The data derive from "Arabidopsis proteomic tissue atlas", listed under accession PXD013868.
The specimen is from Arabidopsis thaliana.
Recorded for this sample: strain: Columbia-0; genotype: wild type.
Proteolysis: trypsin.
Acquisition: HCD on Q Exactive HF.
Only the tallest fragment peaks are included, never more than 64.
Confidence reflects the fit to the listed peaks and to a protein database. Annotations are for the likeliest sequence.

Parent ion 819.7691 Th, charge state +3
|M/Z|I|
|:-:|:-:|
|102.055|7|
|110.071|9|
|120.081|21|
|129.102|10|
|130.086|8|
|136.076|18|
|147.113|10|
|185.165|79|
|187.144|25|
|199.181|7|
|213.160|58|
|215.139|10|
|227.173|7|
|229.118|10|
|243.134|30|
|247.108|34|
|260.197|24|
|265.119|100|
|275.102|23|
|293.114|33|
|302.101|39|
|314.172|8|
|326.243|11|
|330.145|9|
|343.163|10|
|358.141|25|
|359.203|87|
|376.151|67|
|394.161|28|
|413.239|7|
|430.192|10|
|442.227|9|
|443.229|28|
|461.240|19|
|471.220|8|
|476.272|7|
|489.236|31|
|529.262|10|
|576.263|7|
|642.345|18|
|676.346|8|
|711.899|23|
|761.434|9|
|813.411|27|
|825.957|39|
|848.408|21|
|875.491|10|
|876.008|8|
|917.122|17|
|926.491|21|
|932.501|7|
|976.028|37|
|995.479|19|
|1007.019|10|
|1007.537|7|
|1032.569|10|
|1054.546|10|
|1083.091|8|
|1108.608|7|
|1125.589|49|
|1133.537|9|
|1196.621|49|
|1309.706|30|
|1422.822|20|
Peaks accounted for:
m/z 147.113: y1+ +K
m/z 260.197: y2+ +L
m/z 476.272: y4+ +SE
m/z 676.346: y6+ +AE
m/z 813.411: y7+ +H
m/z 926.491: y8+ +L
m/z 1054.546: y9+ +Q
m/z 1125.589: y10+ +A
m/z 1196.621: y11+ +A
m/z 1309.706: y12+ +L
m/z 711.899: y13++ +L
m/z 761.434: y14++ +V
m/z 825.957: y15++ +E
m/z 875.491: y16++ +V
m/z 932.501: y17++ +N
m/z 976.028: y18++ +S
m/z 1032.569: y19++ +L
m/z 1083.091: y20++ +T
m/z 293.114: b2+ +EY
m/z 394.161: b3+ +T
m/z 129.102: y1-H2O+
m/z 130.086: y1-NH3+
m/z 275.102: b2-H2O+
m/z 376.151: b3-H2O+
m/z 489.236: b4-H2O+
m/z 576.263: b5-H2O+
m/z 102.055: a1+
m/z 265.119: a2+
m/z 185.165: VL-CO internal
m/z 187.144: TL-CO internal
m/z 199.181: LL-CO internal
m/z 213.160: VL internal
m/z 215.139: TL internal
m/z 227.173: LL internal
m/z 229.118: VE internal
m/z 243.134: EL internal
m/z 326.243: VLL internal
m/z 343.163: NVE internal
m/z 430.192: SNVE internal
m/z 442.227: NVEV internal
m/z 110.071: immonium H
m/z 136.076: immonium Y
Likeliest peptide: EYTLSNVEVLLAAQLHAESELK
Estimated probability: 99%
PTMs: none | Chemical formula: C109H177N27O37 | Explained intensity: 70% | Backbone bonds with an ion: 18 of 21 | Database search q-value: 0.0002 | Measured neutral mass: 2456.285 Da | Stretches of unproven order: E1-Y2, A17-E18, S19-E20